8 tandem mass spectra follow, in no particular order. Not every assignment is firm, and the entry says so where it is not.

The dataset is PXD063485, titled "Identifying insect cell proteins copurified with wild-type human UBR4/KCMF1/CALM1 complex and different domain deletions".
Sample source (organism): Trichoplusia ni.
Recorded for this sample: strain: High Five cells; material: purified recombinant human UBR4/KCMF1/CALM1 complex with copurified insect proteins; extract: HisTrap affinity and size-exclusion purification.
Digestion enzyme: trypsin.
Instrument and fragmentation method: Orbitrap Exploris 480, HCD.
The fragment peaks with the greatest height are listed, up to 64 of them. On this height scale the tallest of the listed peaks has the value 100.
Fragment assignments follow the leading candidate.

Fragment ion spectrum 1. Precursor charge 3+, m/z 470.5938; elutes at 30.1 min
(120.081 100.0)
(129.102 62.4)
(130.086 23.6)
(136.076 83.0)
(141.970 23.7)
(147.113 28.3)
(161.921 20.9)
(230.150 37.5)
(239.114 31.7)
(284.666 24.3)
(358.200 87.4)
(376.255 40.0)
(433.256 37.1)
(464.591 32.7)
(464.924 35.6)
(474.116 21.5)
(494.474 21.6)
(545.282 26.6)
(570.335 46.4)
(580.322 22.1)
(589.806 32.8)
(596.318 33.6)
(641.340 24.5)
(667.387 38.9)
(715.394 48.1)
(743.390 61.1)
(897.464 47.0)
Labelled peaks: 147.11 -> y1, 376.26 -> y3, 570.34 -> y5, 667.39 -> y6, 433.26 -> b3, 596.32 -> b4, 743.39 -> b5, 897.46 -> b7, 129.10 -> y1-H2O, 130.09 -> y1-NH3, 715.39 -> a5, 464.59 -> precursor-H2O+++, 230.15 -> int(TK), 239.11 -> int(HT), 580.32 -> int(IRYF), 120.08 -> imm. F, 136.08 -> imm. Y, 464.92 -> precursor-H2O+++ iso1
Top hit: YIRYFPGHTKK
Conf.: 0.98
Modifications: none
Backbone bonds with an ion: 7 of 10
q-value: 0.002
Measured neutral mass: 1408.760 Da

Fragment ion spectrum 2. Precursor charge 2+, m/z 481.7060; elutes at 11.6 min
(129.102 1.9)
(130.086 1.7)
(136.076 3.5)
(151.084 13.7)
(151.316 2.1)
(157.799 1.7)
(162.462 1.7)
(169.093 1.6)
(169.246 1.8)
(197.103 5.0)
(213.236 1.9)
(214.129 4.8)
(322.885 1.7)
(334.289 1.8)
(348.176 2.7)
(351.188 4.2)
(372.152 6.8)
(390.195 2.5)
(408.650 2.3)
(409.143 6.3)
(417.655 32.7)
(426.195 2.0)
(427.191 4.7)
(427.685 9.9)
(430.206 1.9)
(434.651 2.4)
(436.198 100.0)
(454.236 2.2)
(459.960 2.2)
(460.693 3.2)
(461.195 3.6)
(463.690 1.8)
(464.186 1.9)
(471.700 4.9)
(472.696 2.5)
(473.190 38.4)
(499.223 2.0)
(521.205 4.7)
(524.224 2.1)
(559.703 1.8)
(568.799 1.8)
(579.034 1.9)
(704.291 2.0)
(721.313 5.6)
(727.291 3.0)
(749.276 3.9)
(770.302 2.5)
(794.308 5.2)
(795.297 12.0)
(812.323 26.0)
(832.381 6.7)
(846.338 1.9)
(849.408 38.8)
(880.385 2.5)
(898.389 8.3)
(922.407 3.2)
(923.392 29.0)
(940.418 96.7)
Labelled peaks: none
Top hit: not identified
Measured neutral mass: 961.397 Da

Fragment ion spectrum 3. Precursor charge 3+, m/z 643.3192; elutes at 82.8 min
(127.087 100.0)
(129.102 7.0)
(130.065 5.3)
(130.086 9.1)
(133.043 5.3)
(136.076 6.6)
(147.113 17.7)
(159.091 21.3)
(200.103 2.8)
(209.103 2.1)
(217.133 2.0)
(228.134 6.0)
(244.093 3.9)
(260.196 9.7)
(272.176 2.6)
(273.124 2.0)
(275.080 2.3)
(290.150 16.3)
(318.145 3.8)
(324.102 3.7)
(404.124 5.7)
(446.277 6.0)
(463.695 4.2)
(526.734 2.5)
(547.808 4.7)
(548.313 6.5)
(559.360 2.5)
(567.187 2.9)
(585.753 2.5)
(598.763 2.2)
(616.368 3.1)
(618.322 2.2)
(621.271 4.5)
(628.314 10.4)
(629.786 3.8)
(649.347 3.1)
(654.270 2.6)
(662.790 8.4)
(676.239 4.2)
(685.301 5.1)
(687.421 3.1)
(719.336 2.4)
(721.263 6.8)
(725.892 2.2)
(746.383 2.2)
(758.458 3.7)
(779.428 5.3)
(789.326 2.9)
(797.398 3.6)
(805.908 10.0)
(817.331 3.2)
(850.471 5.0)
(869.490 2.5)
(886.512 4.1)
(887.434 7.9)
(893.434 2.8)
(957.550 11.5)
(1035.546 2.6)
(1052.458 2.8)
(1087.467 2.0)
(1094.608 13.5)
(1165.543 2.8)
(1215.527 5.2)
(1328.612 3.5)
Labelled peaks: 147.11 -> y1, 260.20 -> y2, 616.37 -> y5, 779.43 -> y6, 850.47 -> y7, 1035.55 -> y9, 228.13 -> b2, 129.10 -> y1-H2O, 130.09 -> y1-NH3, 628.31 -> b6-H2O, 133.04 -> imm. C(cam), 136.08 -> imm. Y
Top hit: LNMTVSSC[Carbamidomethyl]GQAYDQLLK
Conf.: 0.90
Modifications: carbamidomethylation on C8
Backbone bonds with an ion: 7 of 16
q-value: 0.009
Measured neutral mass: 1926.936 Da

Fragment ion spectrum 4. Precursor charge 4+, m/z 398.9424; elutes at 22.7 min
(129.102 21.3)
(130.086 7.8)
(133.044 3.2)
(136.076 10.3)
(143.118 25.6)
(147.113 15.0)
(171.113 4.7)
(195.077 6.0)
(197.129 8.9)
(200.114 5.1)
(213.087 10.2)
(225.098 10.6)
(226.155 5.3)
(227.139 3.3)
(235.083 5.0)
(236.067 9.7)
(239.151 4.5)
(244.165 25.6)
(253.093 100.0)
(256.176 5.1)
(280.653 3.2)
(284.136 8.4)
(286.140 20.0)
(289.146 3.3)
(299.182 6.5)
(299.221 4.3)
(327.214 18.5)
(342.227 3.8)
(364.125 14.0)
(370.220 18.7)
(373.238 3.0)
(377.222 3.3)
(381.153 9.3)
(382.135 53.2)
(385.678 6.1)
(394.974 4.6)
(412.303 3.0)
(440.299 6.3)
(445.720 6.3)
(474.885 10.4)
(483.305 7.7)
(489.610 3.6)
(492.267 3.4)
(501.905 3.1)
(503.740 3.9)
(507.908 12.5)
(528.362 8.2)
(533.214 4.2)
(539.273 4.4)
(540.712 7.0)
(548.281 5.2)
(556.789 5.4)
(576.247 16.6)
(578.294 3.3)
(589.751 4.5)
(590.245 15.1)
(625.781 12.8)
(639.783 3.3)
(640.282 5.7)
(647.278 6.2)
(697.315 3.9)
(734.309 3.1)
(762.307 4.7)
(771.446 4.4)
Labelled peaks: none
Top hit: unidentified
Measured neutral mass: 1591.740 Da

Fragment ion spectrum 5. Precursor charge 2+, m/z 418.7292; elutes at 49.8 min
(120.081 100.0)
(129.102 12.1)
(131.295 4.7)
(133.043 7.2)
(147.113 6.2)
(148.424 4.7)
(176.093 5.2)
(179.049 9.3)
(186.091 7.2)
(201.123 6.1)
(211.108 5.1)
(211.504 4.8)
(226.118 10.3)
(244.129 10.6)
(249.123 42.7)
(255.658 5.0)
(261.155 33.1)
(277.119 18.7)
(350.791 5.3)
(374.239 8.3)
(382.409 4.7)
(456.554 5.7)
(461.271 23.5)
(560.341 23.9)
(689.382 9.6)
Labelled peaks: 147.11 -> y1, 261.16 -> y2, 374.24 -> y3, 461.27 -> y4, 560.34 -> y5, 689.38 -> y6, 277.12 -> b2, 129.10 -> y1-H2O, 244.13 -> y2-NH3, 249.12 -> a2, 201.12 -> int(SI), 120.08 -> imm. F
Top hit: FEVSINK
Conf.: 0.98
Modifications: none
Backbone bonds with an ion: 6 of 6
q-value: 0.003
Measured neutral mass: 835.444 Da

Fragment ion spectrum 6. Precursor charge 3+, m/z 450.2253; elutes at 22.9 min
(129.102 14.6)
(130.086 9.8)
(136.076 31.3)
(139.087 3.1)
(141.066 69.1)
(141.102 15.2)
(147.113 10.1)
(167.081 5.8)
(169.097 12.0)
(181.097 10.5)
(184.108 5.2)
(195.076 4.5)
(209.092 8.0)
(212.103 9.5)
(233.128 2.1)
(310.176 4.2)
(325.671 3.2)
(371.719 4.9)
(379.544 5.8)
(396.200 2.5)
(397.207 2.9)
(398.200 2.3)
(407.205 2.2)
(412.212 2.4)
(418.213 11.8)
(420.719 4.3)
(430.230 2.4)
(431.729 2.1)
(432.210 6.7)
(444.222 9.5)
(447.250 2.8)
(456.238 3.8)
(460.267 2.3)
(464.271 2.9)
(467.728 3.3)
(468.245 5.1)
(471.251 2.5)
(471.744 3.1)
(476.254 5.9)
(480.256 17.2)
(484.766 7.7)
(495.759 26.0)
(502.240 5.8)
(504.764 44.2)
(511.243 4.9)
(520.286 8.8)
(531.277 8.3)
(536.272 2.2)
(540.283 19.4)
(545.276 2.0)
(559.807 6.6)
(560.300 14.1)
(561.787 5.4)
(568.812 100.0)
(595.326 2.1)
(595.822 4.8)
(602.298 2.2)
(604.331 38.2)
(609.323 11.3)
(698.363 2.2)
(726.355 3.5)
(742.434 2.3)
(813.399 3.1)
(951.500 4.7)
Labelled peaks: 147.11 -> y1, 310.18 -> y2, 397.21 -> y3, 468.25 -> y4, 431.73 -> y7++, 480.26 -> y8++, 561.79 -> y9++, 129.10 -> y1-H2O, 130.09 -> y1-NH3, 471.25 -> y8-H2O++, 471.74 -> y8-NH3++, 209.09 -> b2-H2O, 726.36 -> b6-H2O, 432.21 -> b7-H2O++, 467.73 -> b8-H2O++, 511.24 -> b9-H2O++, 444.22 -> precursor-H2O+++, 136.08 -> imm. Y
Top hit: EPYPRTHASYK
Conf.: 0.98
Modifications: none
Backbone bonds with an ion: 7 of 10
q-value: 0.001
Measured neutral mass: 1347.654 Da

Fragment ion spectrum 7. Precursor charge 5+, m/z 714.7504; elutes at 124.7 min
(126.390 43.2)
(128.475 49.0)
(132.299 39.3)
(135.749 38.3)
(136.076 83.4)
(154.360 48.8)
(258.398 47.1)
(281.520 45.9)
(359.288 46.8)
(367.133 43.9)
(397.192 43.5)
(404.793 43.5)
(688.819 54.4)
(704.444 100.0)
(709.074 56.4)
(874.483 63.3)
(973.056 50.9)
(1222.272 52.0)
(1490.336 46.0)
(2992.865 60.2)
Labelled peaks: none
Top hit: no confident match
Measured neutral mass: 3568.716 Da

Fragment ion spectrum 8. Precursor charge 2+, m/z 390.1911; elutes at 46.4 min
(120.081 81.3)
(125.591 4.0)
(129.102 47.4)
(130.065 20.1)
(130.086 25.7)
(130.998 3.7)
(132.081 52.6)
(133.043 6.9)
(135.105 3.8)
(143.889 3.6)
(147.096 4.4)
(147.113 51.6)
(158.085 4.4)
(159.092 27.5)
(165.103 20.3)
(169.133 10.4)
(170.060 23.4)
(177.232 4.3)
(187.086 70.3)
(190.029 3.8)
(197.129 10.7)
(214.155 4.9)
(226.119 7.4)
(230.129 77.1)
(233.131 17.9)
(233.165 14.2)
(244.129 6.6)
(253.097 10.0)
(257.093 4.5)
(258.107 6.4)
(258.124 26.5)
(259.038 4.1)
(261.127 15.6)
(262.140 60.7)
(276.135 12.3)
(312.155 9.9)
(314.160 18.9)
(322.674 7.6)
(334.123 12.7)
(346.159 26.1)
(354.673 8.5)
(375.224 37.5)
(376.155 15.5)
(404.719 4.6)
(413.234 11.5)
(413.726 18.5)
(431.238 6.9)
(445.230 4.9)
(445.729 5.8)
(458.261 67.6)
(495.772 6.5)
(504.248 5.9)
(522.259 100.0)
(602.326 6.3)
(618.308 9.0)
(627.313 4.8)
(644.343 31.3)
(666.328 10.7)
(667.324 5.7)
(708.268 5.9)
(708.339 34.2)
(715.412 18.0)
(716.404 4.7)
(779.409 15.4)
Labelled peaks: none
Top hit: no reliable match
Measured neutral mass: 778.368 Da